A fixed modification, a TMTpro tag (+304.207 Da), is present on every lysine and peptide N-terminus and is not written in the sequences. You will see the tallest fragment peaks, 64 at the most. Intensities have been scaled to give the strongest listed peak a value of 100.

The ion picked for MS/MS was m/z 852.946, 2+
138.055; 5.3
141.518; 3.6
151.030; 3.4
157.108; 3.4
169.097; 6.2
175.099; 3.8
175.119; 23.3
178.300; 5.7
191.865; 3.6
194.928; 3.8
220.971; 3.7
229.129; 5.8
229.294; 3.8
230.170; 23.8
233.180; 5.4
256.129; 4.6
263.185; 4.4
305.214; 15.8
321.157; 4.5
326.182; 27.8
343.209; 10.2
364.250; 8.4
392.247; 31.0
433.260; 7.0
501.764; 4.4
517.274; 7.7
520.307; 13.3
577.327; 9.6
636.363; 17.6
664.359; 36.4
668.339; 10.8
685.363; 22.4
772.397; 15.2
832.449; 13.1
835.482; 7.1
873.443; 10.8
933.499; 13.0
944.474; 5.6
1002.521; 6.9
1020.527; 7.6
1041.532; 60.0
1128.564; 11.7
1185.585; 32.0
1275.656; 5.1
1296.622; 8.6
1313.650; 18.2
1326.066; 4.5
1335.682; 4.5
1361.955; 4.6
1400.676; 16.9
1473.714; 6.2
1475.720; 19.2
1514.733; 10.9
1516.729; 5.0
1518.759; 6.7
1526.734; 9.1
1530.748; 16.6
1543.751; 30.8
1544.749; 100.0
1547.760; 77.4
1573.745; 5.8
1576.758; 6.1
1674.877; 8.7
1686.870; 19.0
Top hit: SQGSPATSPASSPAR
P(correct): 0.99
Other candidates: none
Mods: only the fixed ones; Chemical formula: C64[13C]7H118N20[15N]2O26; Bonds covered: 12 of 14; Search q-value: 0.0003; From protein: PDZ domain-containing protein 2 (Pdzd2, E9Q1M1); Organism: Mus musculus; Order taken from the database: P9-A10, P13-A14
Ion assignments: {"175.119": "y1+", "343.209": "y3+", "517.274": "y5+", "685.363": "y7+", "772.397": "y8+", "873.443": "y9+", "944.474": "y10+", "1041.532": "y11+", "1128.564": "y12+", "1185.585": "y13+", "1313.650": "y14+", "392.247": "b1+", "520.307": "b2+", "577.327": "b3+", "664.359": "b4+", "832.449": "b6+", "933.499": "b7+", "1020.527": "b8+", "1275.656": "b11+", "157.108": "y1-H2O+", "229.129": "y2-NH3+", "326.182": "y3-NH3+", "668.339": "y7-NH3+", "1296.622": "y14-NH3+", "1002.521": "b8-H2O+", "364.250": "a1+", "636.363": "a4+", "169.097": "int PA", "256.129": "int SPA", "305.214": "intact tag"}

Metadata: Taxonomy: Mus musculus. The sample: strain: C57BL/6J; genotype: wild type; mixed in run: ages 6, 15, 24 and 30 months. The enzyme used for digestion was trypsin. Instrument for these spectra: Orbitrap Fusion Lumos.